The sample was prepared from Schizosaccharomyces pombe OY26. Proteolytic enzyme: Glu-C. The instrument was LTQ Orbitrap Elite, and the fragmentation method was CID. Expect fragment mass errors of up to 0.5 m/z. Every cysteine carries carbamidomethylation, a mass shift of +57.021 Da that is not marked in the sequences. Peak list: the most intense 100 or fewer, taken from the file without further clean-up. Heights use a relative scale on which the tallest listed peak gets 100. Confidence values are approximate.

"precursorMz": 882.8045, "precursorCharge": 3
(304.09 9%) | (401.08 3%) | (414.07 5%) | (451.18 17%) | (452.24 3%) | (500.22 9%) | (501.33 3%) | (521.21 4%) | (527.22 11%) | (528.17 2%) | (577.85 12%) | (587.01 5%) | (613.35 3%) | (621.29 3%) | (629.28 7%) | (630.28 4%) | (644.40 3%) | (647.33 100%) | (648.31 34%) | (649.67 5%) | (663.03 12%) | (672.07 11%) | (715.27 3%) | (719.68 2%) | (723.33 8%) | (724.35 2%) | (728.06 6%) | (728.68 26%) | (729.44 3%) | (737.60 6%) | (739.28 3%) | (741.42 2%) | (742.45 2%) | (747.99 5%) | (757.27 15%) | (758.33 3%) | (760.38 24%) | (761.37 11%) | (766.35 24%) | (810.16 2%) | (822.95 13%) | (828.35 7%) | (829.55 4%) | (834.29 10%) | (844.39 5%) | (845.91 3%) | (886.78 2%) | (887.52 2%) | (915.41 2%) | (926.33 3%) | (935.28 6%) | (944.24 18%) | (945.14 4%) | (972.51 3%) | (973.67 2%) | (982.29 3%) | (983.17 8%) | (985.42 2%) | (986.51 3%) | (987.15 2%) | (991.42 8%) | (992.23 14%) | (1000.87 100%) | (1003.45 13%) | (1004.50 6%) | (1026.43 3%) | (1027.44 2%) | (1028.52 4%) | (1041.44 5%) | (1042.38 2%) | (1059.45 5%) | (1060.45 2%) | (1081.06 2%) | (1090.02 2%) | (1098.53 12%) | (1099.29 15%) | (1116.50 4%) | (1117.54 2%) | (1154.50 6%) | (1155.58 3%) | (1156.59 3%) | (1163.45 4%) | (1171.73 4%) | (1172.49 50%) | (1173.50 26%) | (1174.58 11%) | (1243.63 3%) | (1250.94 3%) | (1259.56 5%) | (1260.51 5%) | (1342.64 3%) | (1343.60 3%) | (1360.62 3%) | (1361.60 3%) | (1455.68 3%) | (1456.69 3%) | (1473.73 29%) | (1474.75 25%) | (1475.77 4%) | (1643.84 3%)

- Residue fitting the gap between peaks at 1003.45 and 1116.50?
  That is a gap of 113.05, so it matches leucine or isoleucine (L/I) (residue mass 113.08).

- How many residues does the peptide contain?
  The peptide is 24 residues long.

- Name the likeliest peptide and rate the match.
  1. [Acetyl]-ATSVDQISKSLSTLGLQDLPVFRE (prob. 0.99)

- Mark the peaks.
  y2	304.09
b4	401.08
y3	451.18
y3 isotope	452.24
b11-H2O++	577.85
y5-H2O	629.28
y5	647.33
y5 isotope	648.31
b13-H2O++	672.07
b7-H2O	739.28
b7	757.27
b7 isotope	758.33
y6	760.38
y6 isotope	761.37
b15++	766.35
b8	844.39
b18++	944.24
b9	972.51
b9 isotope	973.67
y8-H2O	985.42
b19++	1000.87
y8	1003.45
y8 isotope	1004.50
b10-H2O	1041.44
b10-H2O isotope	1042.38
b10	1059.45
b10 isotope	1060.45
b21++ or y9-H2O	1098.53
y9	1116.50
y9 isotope	1117.54
b11 or b22++	1172.49
b12	1259.56
b12 isotope	1260.51
b13-H2O	1342.64
b13	1360.62
b13 isotope	1361.60
b14-H2O	1455.68
b14	1473.73
b16	1643.84

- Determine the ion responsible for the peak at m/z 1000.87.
  The annotation at m/z 1000.87 is b19++, which stands for the first 19 residues (ATSVDQISKSLSTLGLQDL), charge 2+.

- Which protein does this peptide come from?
  Probable arginine--tRNA ligase, cytoplasmic (mrs1, O74781), residues 2 to 25.